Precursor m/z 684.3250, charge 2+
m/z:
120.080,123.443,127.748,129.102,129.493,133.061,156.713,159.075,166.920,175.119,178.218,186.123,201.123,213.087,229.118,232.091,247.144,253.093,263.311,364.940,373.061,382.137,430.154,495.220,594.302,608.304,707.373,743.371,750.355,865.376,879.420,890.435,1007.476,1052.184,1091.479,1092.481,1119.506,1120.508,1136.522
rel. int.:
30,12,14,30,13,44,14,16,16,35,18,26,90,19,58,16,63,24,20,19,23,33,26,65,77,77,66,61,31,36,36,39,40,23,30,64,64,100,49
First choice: HDEIIVGDQEVN (prob. 99%)
Formula: C57H90N16O23
Error: -0.7 ppm
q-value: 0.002
Neutral mass: 1366.635 Da
Specificity: one end was not made by the enzyme
What each peak is: [(133.06, "y1"), (253.09, "b2"), (382.14, "b3"), (495.22, "b4"), (608.30, "b5"), (707.37, "b6"), (879.42, "b8"), (1007.48, "b9"), (1136.52, "b10"), (1119.51, "b10-NH3"), (430.15, "internal GDQE")]

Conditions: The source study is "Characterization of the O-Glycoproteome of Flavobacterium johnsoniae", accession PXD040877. The origin of the sample is Flavobacterium johnsoniae UW101. Sample conditions: strain: UW101; extract: SDS-PAGE gel bands, trypsin digest. The protease here was trypsin. Recorded on Orbitrap Fusion Lumos.